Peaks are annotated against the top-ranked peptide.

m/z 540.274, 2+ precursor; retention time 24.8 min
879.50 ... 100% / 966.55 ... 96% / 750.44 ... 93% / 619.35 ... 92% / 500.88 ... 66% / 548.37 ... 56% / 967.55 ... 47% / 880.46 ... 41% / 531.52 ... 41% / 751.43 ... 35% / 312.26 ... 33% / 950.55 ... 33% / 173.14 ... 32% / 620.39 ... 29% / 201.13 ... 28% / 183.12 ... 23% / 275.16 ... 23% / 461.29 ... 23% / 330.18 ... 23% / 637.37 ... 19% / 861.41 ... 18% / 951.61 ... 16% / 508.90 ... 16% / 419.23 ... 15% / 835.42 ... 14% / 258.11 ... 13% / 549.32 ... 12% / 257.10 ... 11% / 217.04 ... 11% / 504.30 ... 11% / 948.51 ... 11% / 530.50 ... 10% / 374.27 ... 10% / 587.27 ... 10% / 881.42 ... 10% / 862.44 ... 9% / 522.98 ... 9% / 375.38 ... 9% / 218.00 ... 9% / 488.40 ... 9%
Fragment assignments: a2+ 173.14 | b2-H2O+ 183.12 | b2+ 201.13 | y2-NH3+ 258.11 | y2+ 275.16 | b3-H2O+ 312.26 | b3+ 330.18 | y3+ 374.27 | b4+ or y4+ 461.29 | a5+ 504.30 | prec-H2O++ 531.52 | y5+ 548.37 | y5+ M+1 549.32 | y6+ 619.35 | y6+ M+1 620.39 | y7+ 750.44 | y7+ M+1 751.43 | y8+ 879.50 | y8+ M+1 880.46 | y9-H2O+ 948.51 | y9+ 966.55 | y9+ M+1 967.55
Top hit: LSEMASSVQK
Match probability: 0.99
Modified residues: none
Formula: C44H78N12O17S
Monoisotopic mass: 1078.5329 Da
Matched intensity: 75%

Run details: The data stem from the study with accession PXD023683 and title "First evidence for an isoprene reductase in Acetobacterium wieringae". Experimental condition: organism: enrichment culture (Acetobacterium wieringae and Comamonas sp.); material: cells; medium: H2/bicarbonate minimal medium; treatment: isoprene; time: 10 days. The digestion used trypsin. These are HCD spectra acquired on Orbitrap Fusion Lumos. Expect fragment mass errors of up to 0.5 m/z.